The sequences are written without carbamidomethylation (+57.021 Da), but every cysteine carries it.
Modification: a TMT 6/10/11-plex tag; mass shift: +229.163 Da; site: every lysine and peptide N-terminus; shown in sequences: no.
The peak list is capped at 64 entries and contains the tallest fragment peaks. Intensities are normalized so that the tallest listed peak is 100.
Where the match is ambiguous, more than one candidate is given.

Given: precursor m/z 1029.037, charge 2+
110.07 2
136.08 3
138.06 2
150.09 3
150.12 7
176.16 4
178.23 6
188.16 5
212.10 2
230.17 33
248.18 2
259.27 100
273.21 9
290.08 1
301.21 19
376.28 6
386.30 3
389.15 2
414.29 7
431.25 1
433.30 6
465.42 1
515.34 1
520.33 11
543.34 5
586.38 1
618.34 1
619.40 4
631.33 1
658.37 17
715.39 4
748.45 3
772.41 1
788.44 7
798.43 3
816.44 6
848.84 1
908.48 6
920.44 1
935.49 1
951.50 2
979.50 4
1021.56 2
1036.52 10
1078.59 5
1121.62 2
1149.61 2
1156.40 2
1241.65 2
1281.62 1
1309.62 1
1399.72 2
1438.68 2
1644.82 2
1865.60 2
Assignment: AIEN[Deamidated]GTYGICEVSGK (confident)
Bond coverage: 14 of 14
Protein: Uncharacterized protein YteA (yteA, P42408)
Position in protein: 85-99
Organism: Bacillus subtilis
Order not shown by the fragments: none
Marked peaks: y1 = 376.28; y2 = 433.30; y3 = 520.33; y4 = 619.40; y5 = 748.45; y6 = 908.48; y7 = 1021.56; y8 = 1078.59; y9 = 1241.65; y11 = 1399.72; b1 = 301.21; b2 = 414.29; b3 = 543.34; b4 = 658.37; b5 = 715.39; b6 = 816.44; b7 = 979.50; b8 = 1036.52; b9 = 1149.61; b11 = 1438.68; b6-H2O = 798.43; a1 = 273.21; a2 = 386.30; a3 = 515.34; a6 = 788.44; a7 = 951.50; CE internal = 290.08; CEV internal = 389.15; Y immonium = 136.08; cleaved tag = 230.17

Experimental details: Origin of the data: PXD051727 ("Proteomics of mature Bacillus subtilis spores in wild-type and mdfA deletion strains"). The sample originates from Bacillus subtilis PY79. Experimental condition: strain: PY79; material: mature spores; extract: high pH reversed-phase peptide fraction; fraction: 3. The proteins had been digested by trypsin. Tandem mass spectra were obtained on Orbitrap Fusion.